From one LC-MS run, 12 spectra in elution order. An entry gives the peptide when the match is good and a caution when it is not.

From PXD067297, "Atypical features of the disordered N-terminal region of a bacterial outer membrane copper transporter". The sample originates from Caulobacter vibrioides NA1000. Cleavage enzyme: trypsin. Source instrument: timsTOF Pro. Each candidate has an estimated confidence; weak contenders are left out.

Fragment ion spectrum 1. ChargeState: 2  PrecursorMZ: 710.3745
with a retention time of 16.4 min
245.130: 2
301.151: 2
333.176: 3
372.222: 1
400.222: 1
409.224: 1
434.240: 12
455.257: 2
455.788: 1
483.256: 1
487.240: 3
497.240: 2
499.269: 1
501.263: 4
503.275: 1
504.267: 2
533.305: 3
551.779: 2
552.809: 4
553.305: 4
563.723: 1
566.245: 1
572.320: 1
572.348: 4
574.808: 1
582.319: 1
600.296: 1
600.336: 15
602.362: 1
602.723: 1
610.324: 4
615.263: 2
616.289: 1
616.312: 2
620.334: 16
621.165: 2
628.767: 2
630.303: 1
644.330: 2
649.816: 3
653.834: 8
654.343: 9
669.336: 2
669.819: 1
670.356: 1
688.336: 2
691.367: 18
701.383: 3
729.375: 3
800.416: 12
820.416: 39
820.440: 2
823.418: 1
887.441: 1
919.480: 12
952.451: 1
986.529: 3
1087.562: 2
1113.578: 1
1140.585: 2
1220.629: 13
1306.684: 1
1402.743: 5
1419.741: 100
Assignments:
- internal DK[+57.0215], 301.151
- internal DK[+57.0215]V, 400.222
- y4, 434.240
- b4-H2O, 483.256
- b4, 501.263
- y5, 533.305
- y10^2+, 552.809
- b5-H2O, 582.319
- b5, 600.336
- y11^2+, 610.324
- y6, 620.334
- y12^2+, 653.834
- y7, 691.367
- parent-H2O^2+, 701.383
- b6, 729.375
- b7, 800.416
- y8, 820.416
- b8, 887.441
- y9, 919.480
- b9, 986.529
- b10, 1087.562
- b11-H2O, 1140.585
- y12, 1306.684
- parent, 1419.741
Proposed peptide: ISDK[+57.0215]VEASVTASR (0.75)
Observed mass: 1418.734 Da

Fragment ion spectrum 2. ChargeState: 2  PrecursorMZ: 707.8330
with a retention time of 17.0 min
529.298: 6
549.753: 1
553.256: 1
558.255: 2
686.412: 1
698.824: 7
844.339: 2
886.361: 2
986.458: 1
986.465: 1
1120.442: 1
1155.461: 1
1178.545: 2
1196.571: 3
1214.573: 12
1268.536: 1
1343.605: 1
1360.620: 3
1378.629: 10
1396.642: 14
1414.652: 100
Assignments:
- y5, 529.298
- y10^2+, 558.255
- parent-H2O^2+, 698.824
- b8, 886.361
- b11, 1155.461
- y11-H2O, 1196.571
- y11, 1214.573
- b12, 1268.536
- y12, 1343.605
- parent, 1414.652
Proposed peptide: AEVEGGYRPGDLK + an aluminium ion in place of three protons (+23.958 Da) (site open) (0.90)
Observed mass: 1413.651 Da

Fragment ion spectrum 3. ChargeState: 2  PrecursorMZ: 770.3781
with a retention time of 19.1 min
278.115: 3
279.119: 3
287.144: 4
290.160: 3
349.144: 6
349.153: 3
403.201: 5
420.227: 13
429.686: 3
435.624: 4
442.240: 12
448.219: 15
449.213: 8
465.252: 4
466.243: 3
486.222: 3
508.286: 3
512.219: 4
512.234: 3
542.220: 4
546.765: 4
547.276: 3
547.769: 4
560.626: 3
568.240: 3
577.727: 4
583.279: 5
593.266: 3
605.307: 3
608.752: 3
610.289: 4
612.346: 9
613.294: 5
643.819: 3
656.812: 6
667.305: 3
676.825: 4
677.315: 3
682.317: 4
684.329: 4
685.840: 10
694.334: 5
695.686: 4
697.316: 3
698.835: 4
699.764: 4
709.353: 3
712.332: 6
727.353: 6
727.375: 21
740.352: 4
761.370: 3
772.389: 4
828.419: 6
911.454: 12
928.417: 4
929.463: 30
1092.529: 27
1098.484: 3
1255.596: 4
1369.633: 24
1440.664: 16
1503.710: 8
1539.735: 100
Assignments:
- internal GGY, 278.115
- a5, 420.227
- y4, 442.240
- b5, 448.219
- y10^2+, 546.765
- b6-H2O, 593.266
- y6, 612.346
- y12^2+, 656.812
- b14^2+, 697.316
- y7-H2O, 709.353
- b7, 712.332
- y7, 727.375
- parent-H2O^2+, 761.370
- y8, 828.419
- y9-H2O, 911.454
- b9, 928.417
- y9, 929.463
- y10, 1092.529
- y11, 1255.596
- y13, 1369.633
- y14, 1440.664
- parent, 1539.735
Proposed peptide: VAGGYYTTDGLSAHK (0.75)
Observed mass: 1538.742 Da

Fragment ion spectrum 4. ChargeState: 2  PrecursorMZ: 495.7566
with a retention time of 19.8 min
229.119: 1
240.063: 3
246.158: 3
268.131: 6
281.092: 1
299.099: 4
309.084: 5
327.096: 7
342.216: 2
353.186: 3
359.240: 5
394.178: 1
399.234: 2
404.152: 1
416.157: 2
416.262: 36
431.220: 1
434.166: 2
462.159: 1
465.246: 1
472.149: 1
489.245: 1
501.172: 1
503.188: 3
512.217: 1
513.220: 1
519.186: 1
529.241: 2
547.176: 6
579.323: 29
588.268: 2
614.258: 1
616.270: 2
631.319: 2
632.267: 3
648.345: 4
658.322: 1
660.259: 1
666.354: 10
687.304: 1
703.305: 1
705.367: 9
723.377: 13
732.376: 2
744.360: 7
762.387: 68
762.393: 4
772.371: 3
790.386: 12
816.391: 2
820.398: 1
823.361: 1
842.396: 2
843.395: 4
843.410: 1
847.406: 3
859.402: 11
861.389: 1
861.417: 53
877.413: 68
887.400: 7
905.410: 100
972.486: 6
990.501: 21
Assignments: none
Proposed peptide: unassigned
Observed mass: 989.499 Da

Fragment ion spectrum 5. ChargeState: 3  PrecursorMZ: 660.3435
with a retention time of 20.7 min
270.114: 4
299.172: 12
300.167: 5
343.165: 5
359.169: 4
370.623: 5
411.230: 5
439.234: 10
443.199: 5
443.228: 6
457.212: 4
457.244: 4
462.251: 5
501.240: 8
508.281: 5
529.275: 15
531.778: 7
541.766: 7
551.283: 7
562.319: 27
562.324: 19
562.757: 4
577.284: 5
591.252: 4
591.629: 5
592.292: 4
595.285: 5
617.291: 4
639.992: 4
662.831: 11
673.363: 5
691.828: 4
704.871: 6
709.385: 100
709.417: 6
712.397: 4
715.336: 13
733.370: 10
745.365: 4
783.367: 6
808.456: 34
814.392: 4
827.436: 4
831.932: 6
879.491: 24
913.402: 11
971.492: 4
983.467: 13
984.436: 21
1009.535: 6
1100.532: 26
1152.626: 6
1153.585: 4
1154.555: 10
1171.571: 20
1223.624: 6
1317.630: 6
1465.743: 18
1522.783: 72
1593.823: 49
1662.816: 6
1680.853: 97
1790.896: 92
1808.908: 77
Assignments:
- b3, 299.172
- internal GGK[+57.0215], 300.167
- b5-H2O, 439.234
- b5, 457.244
- b12-H2O^2+, 541.766
- y6, 562.319
- b13-H2O^2+, 577.284
- y14^2+, 704.871
- y7, 709.385
- y8, 808.456
- b9, 827.436
- y18-H2O^2+, 831.932
- y9, 879.491
- b11, 971.492
- b12, 1100.532
- b13-NH3, 1154.555
- b13, 1171.571
- y13, 1223.624
- y16, 1522.783
- y17, 1593.823
- b18, 1662.816
- y18, 1680.853
- y19-H2O, 1790.896
- y19, 1808.908
Proposed peptide: AVQSAGGK[+57.0215]ASGEAVFSTGVAK (0.70)
Observed mass: 1978.009 Da

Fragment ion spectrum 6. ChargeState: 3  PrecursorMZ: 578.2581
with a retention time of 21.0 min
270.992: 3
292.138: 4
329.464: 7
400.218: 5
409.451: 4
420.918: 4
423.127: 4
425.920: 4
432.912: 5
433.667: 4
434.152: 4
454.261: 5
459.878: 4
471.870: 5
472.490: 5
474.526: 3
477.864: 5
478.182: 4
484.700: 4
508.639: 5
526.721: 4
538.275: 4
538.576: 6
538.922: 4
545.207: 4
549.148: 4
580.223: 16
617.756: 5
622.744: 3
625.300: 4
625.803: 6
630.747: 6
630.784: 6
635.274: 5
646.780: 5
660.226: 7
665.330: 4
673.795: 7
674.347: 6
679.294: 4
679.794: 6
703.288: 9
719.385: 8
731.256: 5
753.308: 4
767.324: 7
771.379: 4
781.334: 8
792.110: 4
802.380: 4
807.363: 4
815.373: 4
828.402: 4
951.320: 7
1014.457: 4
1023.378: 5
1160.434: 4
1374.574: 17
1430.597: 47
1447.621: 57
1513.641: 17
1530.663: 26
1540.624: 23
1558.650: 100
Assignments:
- internal TLGQ, 400.218
- b4, 545.207
- b10^2+, 580.223
- b11^2+, 630.747
- b5, 660.226
- b6, 731.256
- b13, 1430.597
- a14, 1530.663
- b14-H2O, 1540.624
- b14, 1558.650
Proposed peptide: YEDHDAYGAHTLGQVG (0.25)
Observed mass: 1731.752 Da

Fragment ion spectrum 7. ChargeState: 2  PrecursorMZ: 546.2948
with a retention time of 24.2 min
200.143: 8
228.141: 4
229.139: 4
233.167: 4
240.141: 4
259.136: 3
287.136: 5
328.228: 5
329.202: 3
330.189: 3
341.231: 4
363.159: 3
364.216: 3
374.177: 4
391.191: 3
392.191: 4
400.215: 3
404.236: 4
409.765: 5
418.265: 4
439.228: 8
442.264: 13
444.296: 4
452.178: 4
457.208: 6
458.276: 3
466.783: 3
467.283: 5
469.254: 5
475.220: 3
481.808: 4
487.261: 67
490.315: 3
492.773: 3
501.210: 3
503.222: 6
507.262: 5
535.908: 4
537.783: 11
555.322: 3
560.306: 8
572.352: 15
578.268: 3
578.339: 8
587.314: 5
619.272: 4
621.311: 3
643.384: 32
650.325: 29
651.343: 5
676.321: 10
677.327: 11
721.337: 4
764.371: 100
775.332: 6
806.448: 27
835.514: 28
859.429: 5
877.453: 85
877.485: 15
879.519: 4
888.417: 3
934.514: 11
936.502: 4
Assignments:
- b3, 328.228
- y7-NH3^2+, 374.177
- y8^2+, 439.228
- b4, 442.264
- y5-H2O, 469.254
- y5, 487.261
- parent-NH3^2+, 537.783
- b5-H2O, 587.314
- y6, 650.325
- y7, 764.371
- y8-H2O, 859.429
- y8, 877.453
Proposed peptide: TILNYGTPGR (0.70)
Observed mass: 1090.575 Da

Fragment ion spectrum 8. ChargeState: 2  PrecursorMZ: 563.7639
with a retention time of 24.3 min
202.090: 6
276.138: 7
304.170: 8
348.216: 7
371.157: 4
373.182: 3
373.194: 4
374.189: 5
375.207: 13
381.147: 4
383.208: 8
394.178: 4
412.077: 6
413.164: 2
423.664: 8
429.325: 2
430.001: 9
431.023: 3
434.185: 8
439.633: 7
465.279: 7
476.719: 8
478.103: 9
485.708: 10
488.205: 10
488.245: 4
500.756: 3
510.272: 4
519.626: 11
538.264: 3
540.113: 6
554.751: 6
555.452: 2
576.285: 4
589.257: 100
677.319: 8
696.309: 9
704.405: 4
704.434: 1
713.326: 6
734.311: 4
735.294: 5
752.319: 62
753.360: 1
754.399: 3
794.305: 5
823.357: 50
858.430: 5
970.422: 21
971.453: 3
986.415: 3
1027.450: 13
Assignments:
- y3, 373.182
- b4, 375.207
- y8^2+, 485.708
- y4, 488.205
- a5, 510.272
- b5, 538.264
- parent-H2O^2+, 554.751
- y5, 589.257
- y6-H2O, 734.311
- y6-NH3, 735.294
- y6, 752.319
- y7, 823.357
- y8, 970.422
- y9, 1027.450
Proposed peptide: VGFAYTDT[-18.0106]DR (0.40); alternatively VGFAYTDTD[-18.0106]R (0.35); alternatively VGFAYTD[-18.0106]TDR (0.10)
Localization is not certain.
Observed mass: 1125.513 Da

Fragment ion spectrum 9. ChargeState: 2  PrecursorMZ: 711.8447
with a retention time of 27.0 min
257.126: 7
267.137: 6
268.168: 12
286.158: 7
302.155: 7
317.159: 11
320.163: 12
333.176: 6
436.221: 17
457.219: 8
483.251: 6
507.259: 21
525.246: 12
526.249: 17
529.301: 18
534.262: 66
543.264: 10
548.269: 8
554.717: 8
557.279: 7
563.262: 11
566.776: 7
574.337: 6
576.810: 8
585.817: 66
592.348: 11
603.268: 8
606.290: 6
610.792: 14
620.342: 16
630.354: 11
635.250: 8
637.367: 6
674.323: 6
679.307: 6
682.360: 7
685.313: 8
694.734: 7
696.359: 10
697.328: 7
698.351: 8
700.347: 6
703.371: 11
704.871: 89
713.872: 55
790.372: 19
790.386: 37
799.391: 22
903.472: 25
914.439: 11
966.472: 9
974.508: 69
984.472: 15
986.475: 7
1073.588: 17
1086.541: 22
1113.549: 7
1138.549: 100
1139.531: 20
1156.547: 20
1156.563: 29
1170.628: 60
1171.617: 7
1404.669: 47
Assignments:
- y2, 267.137
- y3-H2O, 320.163
- b5, 483.251
- y6-H2O, 606.290
- b7, 698.351
- b8, 799.391
- b10-H2O, 966.472
- b10, 984.472
- b12-H2O, 1138.549
- b12-NH3, 1139.531
- b12, 1156.563
Proposed peptide: TPANVNTTNATAFT (0.85)
Observed mass: 1421.675 Da | Peptide ends: one end was not made by the enzyme

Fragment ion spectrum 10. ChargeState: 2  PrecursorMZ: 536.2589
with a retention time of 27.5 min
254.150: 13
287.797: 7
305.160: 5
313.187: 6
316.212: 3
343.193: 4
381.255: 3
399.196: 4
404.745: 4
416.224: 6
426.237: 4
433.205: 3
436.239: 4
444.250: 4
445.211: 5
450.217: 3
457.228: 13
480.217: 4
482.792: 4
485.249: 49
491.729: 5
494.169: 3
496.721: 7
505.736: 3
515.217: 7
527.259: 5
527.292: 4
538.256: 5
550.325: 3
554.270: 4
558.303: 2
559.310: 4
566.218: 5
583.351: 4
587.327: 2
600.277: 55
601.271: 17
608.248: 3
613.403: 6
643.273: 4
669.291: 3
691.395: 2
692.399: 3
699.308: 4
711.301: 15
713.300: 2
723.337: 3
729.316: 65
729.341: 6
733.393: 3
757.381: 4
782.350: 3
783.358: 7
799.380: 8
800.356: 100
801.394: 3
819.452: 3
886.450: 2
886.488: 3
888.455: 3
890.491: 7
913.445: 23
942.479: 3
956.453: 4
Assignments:
- b3-H2O, 254.150
- y2-NH3, 305.160
- b4, 343.193
- y7^2+, 457.228
- y3, 485.249
- parent-H2O^2+, 527.259
- y4, 600.277
- y5-H2O, 711.301
- y5, 729.316
- y6-H2O, 782.350
- y6, 800.356
- y7, 913.445
Proposed peptide: GTLAEN[+0.9840]YFR (0.99)
Observed mass: 1070.503 Da

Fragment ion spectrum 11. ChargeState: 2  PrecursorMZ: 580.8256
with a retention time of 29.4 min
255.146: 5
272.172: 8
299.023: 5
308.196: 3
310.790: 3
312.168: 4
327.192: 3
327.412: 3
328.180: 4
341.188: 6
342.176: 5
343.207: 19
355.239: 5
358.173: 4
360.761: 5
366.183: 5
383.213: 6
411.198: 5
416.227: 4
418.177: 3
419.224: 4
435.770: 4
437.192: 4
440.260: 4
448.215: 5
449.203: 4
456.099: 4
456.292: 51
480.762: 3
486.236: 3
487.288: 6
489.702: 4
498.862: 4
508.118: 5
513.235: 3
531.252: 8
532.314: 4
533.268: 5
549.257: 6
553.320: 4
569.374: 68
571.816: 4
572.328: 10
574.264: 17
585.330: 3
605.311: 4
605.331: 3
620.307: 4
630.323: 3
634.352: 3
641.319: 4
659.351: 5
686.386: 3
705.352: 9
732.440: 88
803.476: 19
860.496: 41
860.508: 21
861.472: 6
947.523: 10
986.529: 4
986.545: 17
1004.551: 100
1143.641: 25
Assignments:
- y2-NH3, 255.146
- y2, 272.172
- y3, 343.207
- b5, 358.173
- b6-H2O, 411.198
- y4, 456.292
- y5, 569.374
- parent-H2O^2+, 571.816
- b7-H2O, 574.264
- b8, 705.352
- y6, 732.440
- y7, 803.476
- y8, 860.496
- y9, 947.523
- b11, 986.529
- y10-H2O, 986.545
- y10, 1004.551
Proposed peptide: GVGSGAYLIAPR (0.99)
Observed mass: 1159.637 Da | Peptide ends: one end was not made by the enzyme

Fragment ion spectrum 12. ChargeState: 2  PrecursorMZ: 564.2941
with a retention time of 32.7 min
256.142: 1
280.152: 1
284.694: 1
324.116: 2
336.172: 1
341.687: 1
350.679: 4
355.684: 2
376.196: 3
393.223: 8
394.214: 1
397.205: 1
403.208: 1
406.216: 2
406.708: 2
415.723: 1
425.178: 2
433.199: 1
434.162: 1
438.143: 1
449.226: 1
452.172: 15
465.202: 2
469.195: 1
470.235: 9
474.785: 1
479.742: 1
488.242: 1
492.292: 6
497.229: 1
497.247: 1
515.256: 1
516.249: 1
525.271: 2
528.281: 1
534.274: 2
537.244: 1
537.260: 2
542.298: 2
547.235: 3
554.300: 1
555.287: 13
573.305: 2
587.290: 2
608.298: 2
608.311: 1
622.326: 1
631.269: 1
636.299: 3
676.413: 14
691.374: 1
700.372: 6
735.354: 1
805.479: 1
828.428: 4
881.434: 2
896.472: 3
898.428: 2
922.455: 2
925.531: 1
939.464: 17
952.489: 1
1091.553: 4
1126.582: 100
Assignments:
- b3, 324.116
- y3-NH3, 376.196
- y3, 393.223
- b4-H2O, 434.162
- b4, 452.172
- y8-H2O^2+, 470.235
- y4, 492.292
- parent-H2O^2+, 555.287
- a6, 608.298
- b6, 636.299
- y6, 676.413
- b7, 735.354
- y8-H2O, 939.464
Proposed peptide: VAEQLAVFAR + an aluminium ion in place of three protons (+23.958 Da) (site open) (0.30)
Observed mass: 1126.574 Da